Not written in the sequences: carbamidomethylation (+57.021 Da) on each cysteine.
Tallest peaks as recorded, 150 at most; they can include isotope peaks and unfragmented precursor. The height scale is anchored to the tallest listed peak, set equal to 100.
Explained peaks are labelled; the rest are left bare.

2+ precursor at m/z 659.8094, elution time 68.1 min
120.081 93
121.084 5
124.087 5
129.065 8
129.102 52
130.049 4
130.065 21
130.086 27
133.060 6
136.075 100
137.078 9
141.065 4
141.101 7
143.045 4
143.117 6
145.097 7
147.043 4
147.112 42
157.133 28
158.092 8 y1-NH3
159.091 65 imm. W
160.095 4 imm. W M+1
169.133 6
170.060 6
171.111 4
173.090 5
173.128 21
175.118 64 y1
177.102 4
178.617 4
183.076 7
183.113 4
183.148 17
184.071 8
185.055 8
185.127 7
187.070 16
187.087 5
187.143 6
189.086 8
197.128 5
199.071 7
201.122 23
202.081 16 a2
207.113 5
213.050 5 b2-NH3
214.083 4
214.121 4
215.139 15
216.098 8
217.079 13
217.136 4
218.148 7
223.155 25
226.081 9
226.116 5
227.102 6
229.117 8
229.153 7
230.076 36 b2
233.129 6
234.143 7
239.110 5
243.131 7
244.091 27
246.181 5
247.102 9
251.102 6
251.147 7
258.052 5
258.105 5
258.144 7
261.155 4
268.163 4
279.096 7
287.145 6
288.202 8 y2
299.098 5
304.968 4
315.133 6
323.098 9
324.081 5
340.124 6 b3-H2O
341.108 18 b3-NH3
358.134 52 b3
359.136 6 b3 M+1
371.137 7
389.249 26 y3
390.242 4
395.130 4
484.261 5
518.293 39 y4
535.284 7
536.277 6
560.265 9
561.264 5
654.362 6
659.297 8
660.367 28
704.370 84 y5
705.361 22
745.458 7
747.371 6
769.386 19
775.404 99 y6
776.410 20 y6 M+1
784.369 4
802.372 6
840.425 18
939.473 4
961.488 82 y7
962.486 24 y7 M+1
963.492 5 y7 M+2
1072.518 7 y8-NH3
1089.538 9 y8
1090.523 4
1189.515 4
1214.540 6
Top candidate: NDQWAWETLR
P(correct): 99%
Modified residues: none
Molecular formula: C59H83N17O18
Monoisotopic mass: 1317.6102 Da
From protein: Rho-associated protein kinase 1 (Rock1, P70335)
Location: 340-349
Taxon: Mus musculus
Neutral mass: 1317.604 Da
Residues whose order the peaks leave open: N1-D2

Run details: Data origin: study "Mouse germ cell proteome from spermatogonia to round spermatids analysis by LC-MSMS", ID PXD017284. The sample analysed here came from Mus musculus. Conditions of this sample: material: male germ cells; fraction: fraction 1. The digesting enzyme was trypsin. Precursors were fragmented using HCD; instrument: Q Exactive HF.